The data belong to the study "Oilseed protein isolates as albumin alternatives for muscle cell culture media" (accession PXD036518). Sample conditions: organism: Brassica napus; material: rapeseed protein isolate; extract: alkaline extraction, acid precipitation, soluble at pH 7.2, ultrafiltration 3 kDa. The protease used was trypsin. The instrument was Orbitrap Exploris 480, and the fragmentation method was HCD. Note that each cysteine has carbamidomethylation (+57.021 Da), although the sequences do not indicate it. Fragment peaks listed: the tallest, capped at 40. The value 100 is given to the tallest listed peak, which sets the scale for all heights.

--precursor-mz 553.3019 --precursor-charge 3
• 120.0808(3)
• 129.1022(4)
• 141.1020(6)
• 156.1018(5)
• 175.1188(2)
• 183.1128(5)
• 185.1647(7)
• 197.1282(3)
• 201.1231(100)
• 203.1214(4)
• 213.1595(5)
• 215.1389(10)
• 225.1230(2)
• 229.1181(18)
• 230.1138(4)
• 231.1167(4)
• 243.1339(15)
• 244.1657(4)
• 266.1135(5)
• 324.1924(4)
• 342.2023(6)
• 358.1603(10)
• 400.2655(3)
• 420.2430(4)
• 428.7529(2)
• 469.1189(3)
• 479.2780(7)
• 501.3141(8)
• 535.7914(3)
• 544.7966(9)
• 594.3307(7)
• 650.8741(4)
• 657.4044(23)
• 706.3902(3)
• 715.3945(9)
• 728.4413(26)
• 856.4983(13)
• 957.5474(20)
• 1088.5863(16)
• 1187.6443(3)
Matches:
* DIELVMTQAGVTRPK - very high
Modifications: none
Elemental formula: C71H124N20O23S
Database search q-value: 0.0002
Residues the ladder does not order: D1-I2, G10-V11, P14-K15
Identified fragments: y1-H2O (129.1022), int. LV-CO (185.1647), a2 (201.1231), int. VM-CO (203.1214), int. LV (213.1595), int. IE-CO (215.1389), int. IE-H2O (225.1230), b2 (229.1181), int. TQ (230.1138), int. VM (231.1167), int. IE (243.1339), y2 (244.1657), int. ELV-H2O (324.1924), int. ELV (342.2023), b3 (358.1603), y3 (400.2655), y8-NH3 2+ (420.2430), y8 2+ (428.7529), y9 2+ (479.2780), y4 (501.3141), y10-H2O 2+ (535.7914), y10 2+ (544.7966), y11 2+ (594.3307), y12 2+ (650.8741), y6 (657.4044), y13-H2O 2+ (706.3902), y13 2+ (715.3945), y7 (728.4413), y8 (856.4983), y9 (957.5474), y10 (1088.5863), y11 (1187.6443)